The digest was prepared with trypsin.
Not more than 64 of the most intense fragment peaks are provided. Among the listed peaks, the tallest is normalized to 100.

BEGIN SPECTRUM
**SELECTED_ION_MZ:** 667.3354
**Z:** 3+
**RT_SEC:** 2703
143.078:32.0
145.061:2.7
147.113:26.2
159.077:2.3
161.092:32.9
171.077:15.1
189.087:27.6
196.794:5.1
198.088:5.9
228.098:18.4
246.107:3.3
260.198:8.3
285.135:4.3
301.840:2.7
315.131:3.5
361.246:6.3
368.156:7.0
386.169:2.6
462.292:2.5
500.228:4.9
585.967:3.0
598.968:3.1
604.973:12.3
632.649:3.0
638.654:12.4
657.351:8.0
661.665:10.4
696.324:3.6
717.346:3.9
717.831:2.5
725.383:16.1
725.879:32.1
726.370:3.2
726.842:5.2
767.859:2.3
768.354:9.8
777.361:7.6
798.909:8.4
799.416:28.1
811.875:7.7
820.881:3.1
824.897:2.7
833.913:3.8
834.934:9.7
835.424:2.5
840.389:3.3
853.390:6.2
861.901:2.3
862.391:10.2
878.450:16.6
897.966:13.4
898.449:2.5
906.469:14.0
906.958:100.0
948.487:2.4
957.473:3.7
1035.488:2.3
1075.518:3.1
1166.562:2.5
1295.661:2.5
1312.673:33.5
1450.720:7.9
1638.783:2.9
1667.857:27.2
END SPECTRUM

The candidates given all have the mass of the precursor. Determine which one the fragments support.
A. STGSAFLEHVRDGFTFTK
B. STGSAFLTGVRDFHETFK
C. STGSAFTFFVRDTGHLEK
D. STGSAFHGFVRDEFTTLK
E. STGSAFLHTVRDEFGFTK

STGSAFHGFVRDEFTTLK (D).

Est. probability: 0.99
Fragment assignments:
147.113: y1
260.198: y2
361.246: y3
462.292: y4
1312.673: y11
725.383: y12 2+
798.909: y13 2+
1667.857: y14
906.469: y16 2+
189.087: b2
246.107: b3
696.324: b13 2+
835.424: y7-H2O
1295.661: y11-NH3
171.077: b2-H2O
228.098: b3-H2O
315.131: b4-H2O
386.169: b5-H2O
811.875: b15-NH3 2+
861.901: b16-H2O 2+
862.391: b16-NH3 2+
161.092: a2
661.665: p-NH3 3+
145.061: internal GS
159.077: internal TG
285.135: internal FH